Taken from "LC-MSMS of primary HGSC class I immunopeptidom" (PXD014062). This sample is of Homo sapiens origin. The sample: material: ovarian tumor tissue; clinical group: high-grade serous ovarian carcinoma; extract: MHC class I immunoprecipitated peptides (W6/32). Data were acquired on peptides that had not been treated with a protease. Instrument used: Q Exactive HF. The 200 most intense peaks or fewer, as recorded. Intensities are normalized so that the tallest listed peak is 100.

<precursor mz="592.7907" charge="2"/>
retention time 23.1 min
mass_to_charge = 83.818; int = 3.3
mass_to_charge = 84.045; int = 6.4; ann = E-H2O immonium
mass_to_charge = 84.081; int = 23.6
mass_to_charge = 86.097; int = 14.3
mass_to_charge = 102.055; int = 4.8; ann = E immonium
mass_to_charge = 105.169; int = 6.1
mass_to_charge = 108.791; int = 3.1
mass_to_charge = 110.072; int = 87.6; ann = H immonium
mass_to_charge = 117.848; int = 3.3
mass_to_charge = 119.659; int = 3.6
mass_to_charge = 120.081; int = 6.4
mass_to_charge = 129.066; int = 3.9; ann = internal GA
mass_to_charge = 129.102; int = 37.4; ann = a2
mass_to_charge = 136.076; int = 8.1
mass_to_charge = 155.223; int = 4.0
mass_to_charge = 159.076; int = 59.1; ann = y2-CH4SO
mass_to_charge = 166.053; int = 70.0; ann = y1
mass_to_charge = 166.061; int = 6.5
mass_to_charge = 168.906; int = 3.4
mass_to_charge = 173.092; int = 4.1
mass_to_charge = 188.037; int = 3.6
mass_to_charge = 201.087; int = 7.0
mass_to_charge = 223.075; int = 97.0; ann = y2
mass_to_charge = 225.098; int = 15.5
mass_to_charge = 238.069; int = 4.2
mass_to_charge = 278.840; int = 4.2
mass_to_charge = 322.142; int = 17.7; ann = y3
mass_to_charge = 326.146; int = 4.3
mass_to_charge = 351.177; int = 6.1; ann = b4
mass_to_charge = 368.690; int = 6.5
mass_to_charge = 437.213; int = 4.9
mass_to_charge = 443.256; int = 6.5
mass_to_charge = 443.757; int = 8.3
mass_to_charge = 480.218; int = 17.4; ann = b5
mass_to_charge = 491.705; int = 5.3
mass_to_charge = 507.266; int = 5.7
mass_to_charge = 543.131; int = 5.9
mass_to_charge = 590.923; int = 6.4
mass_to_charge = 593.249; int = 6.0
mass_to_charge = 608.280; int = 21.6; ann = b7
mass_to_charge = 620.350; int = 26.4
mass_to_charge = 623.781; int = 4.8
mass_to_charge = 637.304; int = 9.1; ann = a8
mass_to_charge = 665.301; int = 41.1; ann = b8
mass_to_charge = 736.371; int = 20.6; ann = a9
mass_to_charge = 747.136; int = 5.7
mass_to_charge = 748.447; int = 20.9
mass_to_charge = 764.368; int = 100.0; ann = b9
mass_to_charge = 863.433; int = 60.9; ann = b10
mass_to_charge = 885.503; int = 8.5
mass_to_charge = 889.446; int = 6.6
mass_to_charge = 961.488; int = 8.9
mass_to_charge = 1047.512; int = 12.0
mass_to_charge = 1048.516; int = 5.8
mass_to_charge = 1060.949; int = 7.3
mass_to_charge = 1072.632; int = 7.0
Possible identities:
1) VGGHEGAGVVVGM[Oxidation] [99%]
PTMs: oxidation on M13
Chemical formula: C49H81N15O17S
Monoisotopic mass: 1183.5656 Da
Precursor mass error: +1.1 ppm
Explained intensity: 69%
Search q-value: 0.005
Protein: Alcohol dehydrogenase 1 (ADH1, P00330)
Residues: 64-76
Neutral mass: 1183.567 Da
Order not fixed by the main ion series: V1-H4, G6-A7
Likely co-fragmented peptide: AEVHKLGQRF (2+), giving b2 201.087, b4 437.213, y4 507.266, y5 620.350, y6 748.447, y7 885.503